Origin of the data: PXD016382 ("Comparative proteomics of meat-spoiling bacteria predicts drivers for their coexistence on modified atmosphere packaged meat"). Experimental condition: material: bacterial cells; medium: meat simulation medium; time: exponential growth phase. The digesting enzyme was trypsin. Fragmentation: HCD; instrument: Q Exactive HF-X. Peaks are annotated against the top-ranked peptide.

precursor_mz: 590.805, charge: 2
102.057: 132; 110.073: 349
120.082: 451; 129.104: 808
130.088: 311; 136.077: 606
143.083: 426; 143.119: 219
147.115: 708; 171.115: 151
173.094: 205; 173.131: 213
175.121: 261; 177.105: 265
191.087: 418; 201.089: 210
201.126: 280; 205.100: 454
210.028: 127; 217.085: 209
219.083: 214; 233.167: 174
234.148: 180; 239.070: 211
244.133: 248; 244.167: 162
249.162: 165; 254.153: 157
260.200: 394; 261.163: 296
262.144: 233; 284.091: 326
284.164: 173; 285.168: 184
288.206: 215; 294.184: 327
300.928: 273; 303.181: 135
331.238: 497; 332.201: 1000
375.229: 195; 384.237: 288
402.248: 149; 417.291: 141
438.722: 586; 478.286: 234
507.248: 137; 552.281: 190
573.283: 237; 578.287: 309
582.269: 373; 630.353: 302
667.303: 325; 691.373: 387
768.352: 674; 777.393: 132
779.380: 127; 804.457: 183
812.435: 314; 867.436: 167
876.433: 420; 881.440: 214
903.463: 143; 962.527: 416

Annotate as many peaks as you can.
147.115: y1 +K, 507.248: y5, 578.287: y6 +A, 691.373: y7 +I, 804.457: y8 +I, 962.527: y10 +GT, 219.083: b2 +SM, 129.104: y1-H2O, 130.088: y1-NH3, 191.087: a2, 102.057: E immonium

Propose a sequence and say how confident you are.
SMGTIIASSGEK
Estimated probability: 99%